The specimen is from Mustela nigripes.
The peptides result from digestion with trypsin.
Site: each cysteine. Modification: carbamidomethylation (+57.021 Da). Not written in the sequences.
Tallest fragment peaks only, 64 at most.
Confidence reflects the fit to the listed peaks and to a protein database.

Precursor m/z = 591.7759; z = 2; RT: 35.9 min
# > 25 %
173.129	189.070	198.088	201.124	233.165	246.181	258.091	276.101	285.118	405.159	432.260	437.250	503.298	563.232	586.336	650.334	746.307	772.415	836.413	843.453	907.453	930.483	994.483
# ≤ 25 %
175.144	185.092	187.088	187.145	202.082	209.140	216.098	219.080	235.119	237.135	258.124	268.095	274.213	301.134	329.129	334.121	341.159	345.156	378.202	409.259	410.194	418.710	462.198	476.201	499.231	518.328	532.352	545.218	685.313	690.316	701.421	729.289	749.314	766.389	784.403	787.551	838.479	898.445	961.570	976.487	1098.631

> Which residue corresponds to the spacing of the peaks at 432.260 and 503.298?
It works out to 71.038, which fits alanine (A) (residue mass 71.037).

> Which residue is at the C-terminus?
Lysine, K.

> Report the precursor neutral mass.
Using (m/z − 1.00728) × 2, the mass is 1181.537 Da.

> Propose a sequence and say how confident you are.
GMSAWM(ox)AWVK, 99%

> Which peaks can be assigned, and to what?
y6: 836.413
y8-CH4SO: 930.483
y5: 650.334
b2: 189.070
y8: 994.483
y6-CH4SO: 772.415
b3-H2O: 258.091
y4: 503.298
internal-AWM(ox): 405.159
y2: 246.181
y3: 432.260
b3: 276.101
y5-CH4SO: 586.336
y7-CH4SO: 843.453
y7: 907.453
b4-H2O: 329.129
y6-NH3²⁺: 410.194
y6²⁺: 418.710
internal-SAW: 345.156
internal-MSAW: 476.201

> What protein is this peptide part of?
Lysozyme C, milk isozyme (LOC101678467, M3YU13, Mustela putorius), residues 123 to 132; the same sequence is also encoded elsewhere (other genes: 1).

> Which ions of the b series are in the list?
b2 and b3.

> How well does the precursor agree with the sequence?
The calculated m/z is 591.7754, so the error is +0.9 ppm.